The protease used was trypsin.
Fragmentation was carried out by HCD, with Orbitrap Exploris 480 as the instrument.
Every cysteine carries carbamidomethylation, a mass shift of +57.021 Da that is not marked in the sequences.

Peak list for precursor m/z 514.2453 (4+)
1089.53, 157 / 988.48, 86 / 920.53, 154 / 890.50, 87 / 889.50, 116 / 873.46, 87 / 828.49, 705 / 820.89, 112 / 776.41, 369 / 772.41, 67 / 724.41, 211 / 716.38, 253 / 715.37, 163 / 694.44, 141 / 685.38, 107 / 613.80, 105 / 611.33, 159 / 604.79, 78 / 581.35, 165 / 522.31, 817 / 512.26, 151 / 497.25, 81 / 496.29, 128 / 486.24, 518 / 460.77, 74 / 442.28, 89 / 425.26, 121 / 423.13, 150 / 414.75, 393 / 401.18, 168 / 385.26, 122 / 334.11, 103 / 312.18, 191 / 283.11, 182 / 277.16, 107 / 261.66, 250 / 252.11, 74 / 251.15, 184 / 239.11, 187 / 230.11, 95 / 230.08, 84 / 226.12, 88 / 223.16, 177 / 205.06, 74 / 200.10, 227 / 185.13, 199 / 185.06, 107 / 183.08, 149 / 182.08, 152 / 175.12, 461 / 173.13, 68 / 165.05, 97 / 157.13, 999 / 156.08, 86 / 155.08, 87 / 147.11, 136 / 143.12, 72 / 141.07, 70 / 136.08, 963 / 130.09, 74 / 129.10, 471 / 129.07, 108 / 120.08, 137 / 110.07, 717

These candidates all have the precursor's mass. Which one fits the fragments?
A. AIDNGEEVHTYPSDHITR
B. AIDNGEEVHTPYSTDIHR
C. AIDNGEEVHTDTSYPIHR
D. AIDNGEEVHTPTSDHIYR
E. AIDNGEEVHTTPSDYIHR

Choice C, AIDNGEEVHTDTSYPIHR. b and y ion matches: 6 for A, 8 for B, 13 for C, 6 for D and 8 for E.

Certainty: 99%
Fragment annotation: imm(H) = 110.07, imm(Y) = 136.08, a2+ = 157.13, y1+ = 175.12, b2+ = 185.13, internal-IH-CO = 223.16, internal-DN = 230.08, internal-HT = 239.11, internal-IH = 251.15, y4++ = 261.66, y2+ = 312.18, y3+ = 425.26, y4+ = 522.31, y10-H2O++ = 604.79, y10++ = 613.80, y5+ = 685.38, y6+ = 772.41, y14++ = 820.89, y7+ = 873.46, y8+ = 988.48, y9+ = 1089.53